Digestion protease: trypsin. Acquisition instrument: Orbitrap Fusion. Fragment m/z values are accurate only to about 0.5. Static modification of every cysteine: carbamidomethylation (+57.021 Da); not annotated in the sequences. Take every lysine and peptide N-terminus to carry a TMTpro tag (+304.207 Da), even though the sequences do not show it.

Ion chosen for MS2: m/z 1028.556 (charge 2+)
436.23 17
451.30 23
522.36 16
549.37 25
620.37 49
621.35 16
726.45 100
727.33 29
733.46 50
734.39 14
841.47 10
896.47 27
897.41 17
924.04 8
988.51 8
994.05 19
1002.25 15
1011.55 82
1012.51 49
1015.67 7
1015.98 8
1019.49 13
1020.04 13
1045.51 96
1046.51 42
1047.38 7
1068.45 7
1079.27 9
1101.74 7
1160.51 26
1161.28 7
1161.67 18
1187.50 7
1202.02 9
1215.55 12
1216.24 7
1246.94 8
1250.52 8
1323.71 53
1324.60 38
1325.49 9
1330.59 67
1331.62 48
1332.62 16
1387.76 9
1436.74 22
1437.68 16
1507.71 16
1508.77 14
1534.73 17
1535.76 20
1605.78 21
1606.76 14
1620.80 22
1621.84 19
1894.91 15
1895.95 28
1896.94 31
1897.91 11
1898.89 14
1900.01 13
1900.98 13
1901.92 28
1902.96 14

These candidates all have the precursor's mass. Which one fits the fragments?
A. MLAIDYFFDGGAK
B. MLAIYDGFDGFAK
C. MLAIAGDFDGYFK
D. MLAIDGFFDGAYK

Candidate B. b and y ion matches: 14 for A, 23 for B, 10 for C and 10 for D.

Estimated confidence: 99%
Fragment annotation: 436.23 = b1+, 451.30 = y1+, 522.36 = y2+, 549.37 = b2+, 620.37 = b3+, 621.35 = b3+ M+1, 726.45 = y4+, 727.33 = y4+ M+1, 733.46 = b4+, 734.39 = b4+ M+1, 841.47 = y5+, 896.47 = b5+, 897.41 = b5+ M+1, 988.51 = y6+, 1011.55 = b6+, 1012.51 = b6+ M+1, 1019.49 = prec-H2O++, 1045.51 = y7+, 1046.51 = y7+ M+1, 1068.45 = b7+, 1160.51 = y8+, 1187.50 = a8+, 1215.55 = b8+, 1323.71 = y9+, 1324.60 = y9+ M+1, 1330.59 = b9+, 1331.62 = b9+ M+1, 1387.76 = b10+, 1436.74 = y10+, 1437.68 = y10+ M+1, 1507.71 = y11+, 1508.77 = y11+ M+1, 1534.73 = b11+, 1535.76 = b11+ M+1, 1605.78 = b12+, 1606.76 = b12+ M+1, 1620.80 = y12+, 1621.84 = y12+ M+1